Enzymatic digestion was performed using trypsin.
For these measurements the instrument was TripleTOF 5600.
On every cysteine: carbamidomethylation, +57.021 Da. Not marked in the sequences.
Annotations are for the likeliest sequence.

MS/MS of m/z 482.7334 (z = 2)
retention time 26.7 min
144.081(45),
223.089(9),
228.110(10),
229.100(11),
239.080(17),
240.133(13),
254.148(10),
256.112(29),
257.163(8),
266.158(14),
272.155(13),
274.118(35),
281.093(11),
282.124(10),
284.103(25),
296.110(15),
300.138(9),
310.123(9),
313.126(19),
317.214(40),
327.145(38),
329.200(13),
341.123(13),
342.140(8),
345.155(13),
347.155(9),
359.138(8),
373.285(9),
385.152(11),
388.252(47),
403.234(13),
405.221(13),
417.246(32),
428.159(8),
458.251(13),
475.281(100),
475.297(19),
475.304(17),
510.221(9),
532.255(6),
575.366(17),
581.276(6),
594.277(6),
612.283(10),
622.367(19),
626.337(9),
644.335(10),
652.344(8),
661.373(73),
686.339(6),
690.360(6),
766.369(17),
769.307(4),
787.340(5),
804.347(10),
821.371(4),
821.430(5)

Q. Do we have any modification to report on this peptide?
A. No modification to report.

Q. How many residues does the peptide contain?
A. It contains 9 residues.

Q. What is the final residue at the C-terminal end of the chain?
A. It is lysine (K).

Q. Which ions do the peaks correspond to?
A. 317.214 -> y3 +LGK; 388.252 -> y4 +A; 475.281 -> y5 +S; 661.373 -> y6 +W; 644.335 -> y6-NH3; 327.145 -> WSA-H2O internal; 345.155 -> WSA internal; 359.138 -> GDW internal

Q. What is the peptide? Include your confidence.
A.
1. MGDWSALGK (confidence 95%)

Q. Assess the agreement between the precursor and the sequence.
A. The expected m/z is 482.7315, making the error +4.0 ppm.

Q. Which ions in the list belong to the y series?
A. y3, y4, y5 and y6.